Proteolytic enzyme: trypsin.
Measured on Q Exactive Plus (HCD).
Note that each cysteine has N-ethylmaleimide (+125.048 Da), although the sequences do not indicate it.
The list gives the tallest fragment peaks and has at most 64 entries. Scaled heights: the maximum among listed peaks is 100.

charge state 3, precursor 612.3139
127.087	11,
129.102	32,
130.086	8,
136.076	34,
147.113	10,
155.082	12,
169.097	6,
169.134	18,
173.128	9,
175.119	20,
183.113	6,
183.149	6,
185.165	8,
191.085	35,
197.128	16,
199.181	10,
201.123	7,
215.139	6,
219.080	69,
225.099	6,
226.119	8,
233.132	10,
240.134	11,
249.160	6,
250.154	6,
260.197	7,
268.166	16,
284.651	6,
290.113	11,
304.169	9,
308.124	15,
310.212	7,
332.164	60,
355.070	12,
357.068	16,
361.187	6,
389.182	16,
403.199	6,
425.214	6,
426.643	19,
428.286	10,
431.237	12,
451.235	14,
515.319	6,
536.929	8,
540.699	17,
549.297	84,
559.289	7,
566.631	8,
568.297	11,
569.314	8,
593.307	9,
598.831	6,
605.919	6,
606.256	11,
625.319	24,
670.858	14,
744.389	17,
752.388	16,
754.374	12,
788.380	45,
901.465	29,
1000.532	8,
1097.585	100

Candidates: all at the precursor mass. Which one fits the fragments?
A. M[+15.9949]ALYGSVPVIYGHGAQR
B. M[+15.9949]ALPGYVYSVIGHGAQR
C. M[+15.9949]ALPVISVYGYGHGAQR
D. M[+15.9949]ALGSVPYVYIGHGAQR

A, namely M[+15.9949]ALYGSVPVIYGHGAQR.

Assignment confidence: near certain
Annotation: 136.076 -> Y immonium, 155.082 -> b2-CH4SO, 169.134 -> int VP-CO, 175.119 -> y1, 191.085 -> a2, 197.128 -> int VP, 219.080 -> b2, 268.166 -> b3-CH4SO, 284.651 -> y5^2+, 290.113 -> int YGS-H2O, 304.169 -> a3, 308.124 -> int YGS, 310.212 -> int PVI, 332.164 -> b3, 431.237 -> y4, 451.235 -> y8^2+, 549.297 -> y10^2+, 568.297 -> y5, 598.831 -> y11^2+, 625.319 -> y6, 670.858 -> y13^2+, 752.388 -> y14^2+, 788.380 -> y7, 901.465 -> y8, 1000.532 -> y9, 1097.585 -> y10